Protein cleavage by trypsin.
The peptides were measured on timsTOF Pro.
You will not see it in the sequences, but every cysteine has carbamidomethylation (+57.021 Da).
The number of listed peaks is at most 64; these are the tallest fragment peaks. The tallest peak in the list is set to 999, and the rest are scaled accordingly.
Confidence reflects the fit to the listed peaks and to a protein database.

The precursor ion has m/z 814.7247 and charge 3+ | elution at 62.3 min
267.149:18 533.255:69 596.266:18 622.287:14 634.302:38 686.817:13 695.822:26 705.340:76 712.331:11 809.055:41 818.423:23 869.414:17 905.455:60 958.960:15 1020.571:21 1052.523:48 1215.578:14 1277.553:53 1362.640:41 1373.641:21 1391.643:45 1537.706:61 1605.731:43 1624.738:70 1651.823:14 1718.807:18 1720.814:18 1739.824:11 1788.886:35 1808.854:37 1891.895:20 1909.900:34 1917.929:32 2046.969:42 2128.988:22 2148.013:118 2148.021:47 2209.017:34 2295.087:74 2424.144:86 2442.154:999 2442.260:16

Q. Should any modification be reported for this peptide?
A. None to report.

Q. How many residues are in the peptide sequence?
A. Number of residues: 21.

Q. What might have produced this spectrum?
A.
- FFTEEHRDQSLFSLATPSDSK: 0.99

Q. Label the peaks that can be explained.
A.
267.149: a2
533.255: y5
634.302: y6
686.817: b11-H2O^2
695.822: b11^2
705.340: y7
809.055: parent-NH3^3
818.423: y8
869.414: b14^2
905.455: y9
1052.523: y10
1277.553: b10
1537.706: b12
1624.738: b13
1651.823: y15
1788.886: y16
1808.854: b15
1891.895: b16-H2O
1909.900: b16
1917.929: y17
2046.969: y18
2148.021: y19
2209.017: b19
2295.087: y20
2442.154: parent